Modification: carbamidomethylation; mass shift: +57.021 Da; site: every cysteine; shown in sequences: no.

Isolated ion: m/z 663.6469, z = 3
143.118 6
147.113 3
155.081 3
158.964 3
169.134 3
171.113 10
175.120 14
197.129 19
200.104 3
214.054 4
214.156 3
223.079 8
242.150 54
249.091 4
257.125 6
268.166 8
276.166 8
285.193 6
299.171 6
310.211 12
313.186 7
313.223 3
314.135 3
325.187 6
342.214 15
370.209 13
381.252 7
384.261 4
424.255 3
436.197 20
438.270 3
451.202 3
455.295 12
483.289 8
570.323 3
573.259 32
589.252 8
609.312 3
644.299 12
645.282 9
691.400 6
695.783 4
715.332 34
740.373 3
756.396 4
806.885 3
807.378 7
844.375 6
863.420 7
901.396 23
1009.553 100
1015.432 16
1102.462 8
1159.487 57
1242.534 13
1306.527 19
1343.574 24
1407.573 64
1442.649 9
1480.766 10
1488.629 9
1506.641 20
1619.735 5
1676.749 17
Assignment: AGLAGLVTM[+15.9949]GSNGEAAHCTR
Confidence: 99%
PTMs: oxidation on M9
Formula: C79H133N27O29S2
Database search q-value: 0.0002
Source protein: Dihydrodipicolinate synthase (BJF96_g6072, A0A2J8C0U8)
Residues: 50-69
Taxon: Verticillium dahliae
Precursor neutral mass: 1987.919 Da
Fragment ions:
GL-CO internal: 143.118
GL internal: 171.113
y1: 175.120
a3: 214.156
b3: 242.150
TM[+15.9949] internal: 249.091
y2: 276.166
a4: 285.193
GLAG internal: 299.171
b4: 313.186
y5-NH3(2+): 314.135
a5: 342.214
b5: 370.209
y3: 436.197
y8(2+): 451.202
a6: 455.295
b6: 483.289
y4: 573.259
y5: 644.299
y13-NH3(2+): 695.783
y6: 715.332
y7: 844.375
y8: 901.396
y9: 1015.432
y10: 1102.462
y11: 1159.487
y12-CH4SO: 1242.534
y12: 1306.527
y13-CH4SO: 1343.574
y13: 1407.573
y14-CH4SO: 1442.649
y14-H2O: 1488.629
y14: 1506.641
y15: 1619.735
y16: 1676.749

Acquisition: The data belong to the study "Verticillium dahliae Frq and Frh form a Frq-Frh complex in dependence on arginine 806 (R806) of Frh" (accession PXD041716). The sample analysed here came from Verticillium dahliae JR2. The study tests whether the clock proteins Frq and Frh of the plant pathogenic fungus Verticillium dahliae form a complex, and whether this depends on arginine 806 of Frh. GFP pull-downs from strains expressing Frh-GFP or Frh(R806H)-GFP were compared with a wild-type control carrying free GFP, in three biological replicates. Recorded for this sample: strain: JR2; material: mycelium; medium: simulated xylem medium; time: 2 days; extract: GFP pull-down eluate. The peptides come from proteins digested with trypsin. Measured on Q Exactive HF. Fragments with a clear isotope pattern were recalculated as singly charged ions.